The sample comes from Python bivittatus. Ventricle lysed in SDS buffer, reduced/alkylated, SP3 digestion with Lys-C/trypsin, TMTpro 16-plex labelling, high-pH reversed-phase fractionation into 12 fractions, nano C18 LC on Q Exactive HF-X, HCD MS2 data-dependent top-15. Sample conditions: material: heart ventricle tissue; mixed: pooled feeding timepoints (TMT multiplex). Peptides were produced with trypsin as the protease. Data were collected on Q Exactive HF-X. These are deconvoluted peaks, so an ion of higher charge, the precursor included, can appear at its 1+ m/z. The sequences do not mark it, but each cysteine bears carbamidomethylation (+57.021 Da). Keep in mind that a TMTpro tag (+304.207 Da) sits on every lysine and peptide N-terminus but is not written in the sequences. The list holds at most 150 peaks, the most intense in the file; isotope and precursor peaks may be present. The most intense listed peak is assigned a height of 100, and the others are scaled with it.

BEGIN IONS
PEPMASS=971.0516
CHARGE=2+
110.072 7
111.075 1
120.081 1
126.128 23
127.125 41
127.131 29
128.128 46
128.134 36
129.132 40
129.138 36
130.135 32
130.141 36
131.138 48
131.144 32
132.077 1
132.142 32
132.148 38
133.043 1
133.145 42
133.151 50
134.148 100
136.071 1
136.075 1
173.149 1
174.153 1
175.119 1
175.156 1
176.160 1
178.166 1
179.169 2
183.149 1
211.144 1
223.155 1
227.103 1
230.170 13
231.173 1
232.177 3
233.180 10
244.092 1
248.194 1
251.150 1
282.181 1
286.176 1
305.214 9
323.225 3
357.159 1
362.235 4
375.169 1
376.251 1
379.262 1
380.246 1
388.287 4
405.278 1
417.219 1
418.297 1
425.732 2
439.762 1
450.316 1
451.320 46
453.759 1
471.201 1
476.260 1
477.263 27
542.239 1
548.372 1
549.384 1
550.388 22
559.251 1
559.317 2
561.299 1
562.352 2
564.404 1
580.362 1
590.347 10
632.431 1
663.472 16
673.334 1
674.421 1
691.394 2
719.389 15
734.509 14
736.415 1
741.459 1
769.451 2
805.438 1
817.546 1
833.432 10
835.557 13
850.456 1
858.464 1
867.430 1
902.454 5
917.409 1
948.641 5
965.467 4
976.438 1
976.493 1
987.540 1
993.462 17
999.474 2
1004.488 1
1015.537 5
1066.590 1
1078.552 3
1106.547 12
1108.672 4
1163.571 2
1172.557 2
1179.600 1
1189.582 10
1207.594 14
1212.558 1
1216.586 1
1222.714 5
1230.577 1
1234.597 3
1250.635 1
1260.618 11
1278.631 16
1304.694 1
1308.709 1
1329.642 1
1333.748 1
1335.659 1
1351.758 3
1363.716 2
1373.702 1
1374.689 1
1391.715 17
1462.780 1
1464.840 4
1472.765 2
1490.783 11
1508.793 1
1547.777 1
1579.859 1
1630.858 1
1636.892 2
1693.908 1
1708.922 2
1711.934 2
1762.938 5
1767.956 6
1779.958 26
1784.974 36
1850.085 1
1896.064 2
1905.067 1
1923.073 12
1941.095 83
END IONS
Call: GDIENCLTALVK
Confidence: confident
Molecular formula: C72[13C]14H147N17[15N]4O26S; Calculated mass: 1940.0898 Da; Explained intensity: 84%; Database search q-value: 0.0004; From protein: Annexin (ANXA1, A0A9F2Q3T3); Residues: 253-264; Protein's organism: Python bivittatus
Explained peaks: 126.128 is tag reporter | 127.125 is tag reporter | 127.131 is tag reporter | 128.128 is tag reporter | 128.134 is tag reporter | 129.132 is tag reporter | 129.138 is tag reporter | 130.135 is tag reporter | 130.141 is tag reporter | 131.138 is tag reporter | 131.144 is tag reporter | 132.142 is tag reporter | 132.148 is tag reporter | 133.043 is immonium C(cam) | 133.145 is tag reporter | 133.151 is tag reporter | 134.148 is tag reporter | 244.092 is int. EN | 286.176 is int. LTA | 305.214 is intact tag | 357.159 is int. CLT-H2O | 362.235 is b1+ | 375.169 is int. CLT | 451.320 is y1+ | 477.263 is b2+ | 550.388 is y2+ | 562.352 is a3+ | 590.347 is b3+ | 663.472 is y3+ | 691.394 is a4+ | 719.389 is b4+ | 734.509 is y4+ | 805.438 is a5+ | 817.546 is y5-H2O+ | 833.432 is b5+ | 835.557 is y5+ | 948.641 is y6+ | 965.467 is a6+ | 976.438 is b6-NH3+ | 993.462 is b6+ | 1078.552 is a7+ | 1106.547 is b7+ | 1108.672 is y7+ | 1179.600 is a8+ | 1189.582 is b8-H2O+ | 1207.594 is b8+ | 1222.714 is y8+ | 1250.635 is a9+ | 1260.618 is b9-H2O+ | 1278.631 is b9+ | 1333.748 is y9-H2O+ | 1351.758 is y9+ | 1363.716 is a10+ | 1373.702 is b10-H2O+ | 1374.689 is b10-NH3+ | 1391.715 is b10+ | 1462.780 is a11+ | 1464.840 is y10+ | 1472.765 is b11-H2O+ | 1490.783 is b11+ | 1579.859 is y11+ | 1941.095 is precursor+